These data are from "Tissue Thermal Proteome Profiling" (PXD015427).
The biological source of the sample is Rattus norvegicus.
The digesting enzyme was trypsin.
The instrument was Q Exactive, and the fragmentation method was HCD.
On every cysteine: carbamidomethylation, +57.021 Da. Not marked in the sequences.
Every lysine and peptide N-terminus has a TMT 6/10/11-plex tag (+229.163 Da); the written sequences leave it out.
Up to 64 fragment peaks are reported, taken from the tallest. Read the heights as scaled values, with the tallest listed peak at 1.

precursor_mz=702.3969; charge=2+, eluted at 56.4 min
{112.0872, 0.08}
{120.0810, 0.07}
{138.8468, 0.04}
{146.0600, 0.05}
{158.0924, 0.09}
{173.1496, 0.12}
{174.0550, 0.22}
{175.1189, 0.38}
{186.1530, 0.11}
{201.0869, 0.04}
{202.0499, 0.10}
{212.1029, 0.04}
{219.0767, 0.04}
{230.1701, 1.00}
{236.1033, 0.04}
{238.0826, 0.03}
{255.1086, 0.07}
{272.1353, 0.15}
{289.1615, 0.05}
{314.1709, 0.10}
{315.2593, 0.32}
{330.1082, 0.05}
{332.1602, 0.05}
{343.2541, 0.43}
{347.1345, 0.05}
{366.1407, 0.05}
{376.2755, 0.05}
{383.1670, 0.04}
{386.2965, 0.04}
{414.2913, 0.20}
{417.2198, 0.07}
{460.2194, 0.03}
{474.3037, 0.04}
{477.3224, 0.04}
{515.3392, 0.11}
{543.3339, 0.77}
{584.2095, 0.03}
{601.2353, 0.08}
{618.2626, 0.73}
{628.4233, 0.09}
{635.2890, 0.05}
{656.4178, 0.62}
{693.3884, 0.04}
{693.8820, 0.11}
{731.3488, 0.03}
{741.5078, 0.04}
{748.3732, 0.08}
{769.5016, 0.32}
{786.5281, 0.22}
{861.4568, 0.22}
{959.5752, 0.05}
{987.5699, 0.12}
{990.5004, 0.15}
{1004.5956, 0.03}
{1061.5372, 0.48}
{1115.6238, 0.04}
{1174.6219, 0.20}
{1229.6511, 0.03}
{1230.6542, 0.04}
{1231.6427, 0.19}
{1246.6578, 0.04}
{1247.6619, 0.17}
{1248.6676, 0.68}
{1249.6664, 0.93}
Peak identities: {"112.0872": "imm(R-NH3)", "158.0924": "y1-NH3+", "175.1189": "y1+", "201.0869": "internal AE", "230.1701": "intact tag", "272.1353": "y2-NH3+", "289.1615": "y2+", "314.1709": "internal AEI", "315.2593": "a1+", "332.1602": "internal IW[Dioxidation]", "343.2541": "b1+", "347.1345": "internal W[Dioxidation]Q", "386.2965": "a2+", "414.2913": "b2+", "417.2198": "y3+", "460.2194": "internal IW[Dioxidation]Q", "515.3392": "a3+", "543.3339": "b3+", "618.2626": "y4-NH3+", "628.4233": "a4+", "635.2890": "y4+", "656.4178": "b4+", "693.3884": "precursor-H2O++", "693.8820": "precursor-NH3++", "731.3488": "y5-NH3+", "741.5078": "a5+", "748.3732": "y5+", "769.5016": "b5+", "861.4568": "y6+", "959.5752": "a6+", "987.5699": "b6+", "990.5004": "y7+", "1061.5372": "y8+", "1115.6238": "b7+"}
Possible peptides:
1. LAEIIW[Dioxidation]QNR (prob. 0.90)
Chemical formula: C60[13C]4H103N16[15N]O18
Precursor mass error: +1.5 ppm
Matched intensity: 65%
Precursor neutral mass: 1402.779 Da